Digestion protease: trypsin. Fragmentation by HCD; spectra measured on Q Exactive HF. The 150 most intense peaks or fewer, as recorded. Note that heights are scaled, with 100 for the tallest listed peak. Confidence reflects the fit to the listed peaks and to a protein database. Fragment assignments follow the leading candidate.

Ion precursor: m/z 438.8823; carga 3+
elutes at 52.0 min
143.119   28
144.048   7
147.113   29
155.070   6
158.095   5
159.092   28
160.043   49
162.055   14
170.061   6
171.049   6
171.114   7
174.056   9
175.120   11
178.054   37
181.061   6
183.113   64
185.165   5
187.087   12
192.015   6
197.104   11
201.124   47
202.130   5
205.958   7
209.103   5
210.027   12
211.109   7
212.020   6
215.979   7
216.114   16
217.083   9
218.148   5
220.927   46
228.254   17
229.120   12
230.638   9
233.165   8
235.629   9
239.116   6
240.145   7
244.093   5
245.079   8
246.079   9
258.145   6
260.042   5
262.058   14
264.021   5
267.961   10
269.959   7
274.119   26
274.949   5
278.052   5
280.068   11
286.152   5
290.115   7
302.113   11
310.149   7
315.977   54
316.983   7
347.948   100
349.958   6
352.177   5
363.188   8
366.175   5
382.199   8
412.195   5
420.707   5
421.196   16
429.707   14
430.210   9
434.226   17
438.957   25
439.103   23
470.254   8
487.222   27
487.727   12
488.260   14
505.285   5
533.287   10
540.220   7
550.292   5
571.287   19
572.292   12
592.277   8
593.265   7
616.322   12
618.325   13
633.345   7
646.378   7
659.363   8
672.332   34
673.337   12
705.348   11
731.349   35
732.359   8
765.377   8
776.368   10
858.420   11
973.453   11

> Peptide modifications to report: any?
No, there is none to report.

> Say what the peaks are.
a(2)+ at 201.124 | y(6)+ at 672.332 | y(1)+ at 147.113 | imm W at 159.092 | y(8)++ at 487.222 | y(5)+ at 571.287 | y(4)+ at 434.226 | y(7)-NH3++ at 421.196 | y(7)++ at 429.707 | b(2)+ at 229.120 | y(8)++ isotope at 487.727 | y(5)+ isotope at 572.292 | y(6)+ isotope at 673.337 | y(7)+ at 858.420 | y(8)+ at 973.453 | y(7)++ isotope at 430.210 | y(3)+ at 363.188 | int THA at 310.149 | int DWTH at 540.220 | b(2)-H2O+ at 211.109 | y(2)-H2O+ at 258.145 | y(4)-NH3++ at 209.103 | y(7)-H2O++ at 420.707

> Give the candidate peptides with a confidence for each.
- EVIDWTHASEK [0.99]

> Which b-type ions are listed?
b2.

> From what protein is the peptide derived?
Nucleoside diphosphate kinase (LOC112456430, A0A6J1PZQ8, Temnothorax curvispinosus), residues 156 to 166 (not unique: other genes encoding it, 1).